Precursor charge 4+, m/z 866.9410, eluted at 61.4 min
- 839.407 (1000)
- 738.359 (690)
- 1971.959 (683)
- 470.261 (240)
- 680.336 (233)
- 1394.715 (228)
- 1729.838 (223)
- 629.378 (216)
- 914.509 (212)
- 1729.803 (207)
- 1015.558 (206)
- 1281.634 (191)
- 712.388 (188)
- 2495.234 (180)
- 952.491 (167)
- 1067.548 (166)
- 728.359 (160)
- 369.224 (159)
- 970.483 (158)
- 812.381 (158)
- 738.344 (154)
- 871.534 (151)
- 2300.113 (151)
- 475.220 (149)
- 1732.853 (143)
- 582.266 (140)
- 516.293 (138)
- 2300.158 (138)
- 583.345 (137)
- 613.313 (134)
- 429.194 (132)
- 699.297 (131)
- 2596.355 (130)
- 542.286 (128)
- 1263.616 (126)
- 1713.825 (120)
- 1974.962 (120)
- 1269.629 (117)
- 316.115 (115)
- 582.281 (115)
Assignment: IEAGVINTGDPVDIVGMGDEKLTSTITGVEMFR, high, 90%
PTMs: none; Formula: C149H246N38O52S2; Calculated mass: 3463.7215 Da; Precursor mass error: +3.9 ppm; Explained intensity: 47%; From protein: Elongation factor Tu (tuf, A0A3M7TJ53)
Labelled peaks: 470.261 [b5], 582.266 [y4], 583.345 [b6], 738.359 [y6], 839.407 [y7], 952.491 [y8], 970.483 [b10], 1263.616 [b13-H2O], 1281.634 [b13], 1394.715 [b14], 1971.959 [y18], 2495.234 [y23]

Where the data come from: The sample analysed here came from Chryseobacterium nematophagum. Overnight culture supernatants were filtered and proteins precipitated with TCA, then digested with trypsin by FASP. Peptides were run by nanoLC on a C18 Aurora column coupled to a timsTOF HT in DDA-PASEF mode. Conditions of this sample: material: culture supernatant (secreted proteins); time: overnight culture; extract: TCA precipitation. Proteolysis was carried out with trypsin. The instrument used was timsTOF HT.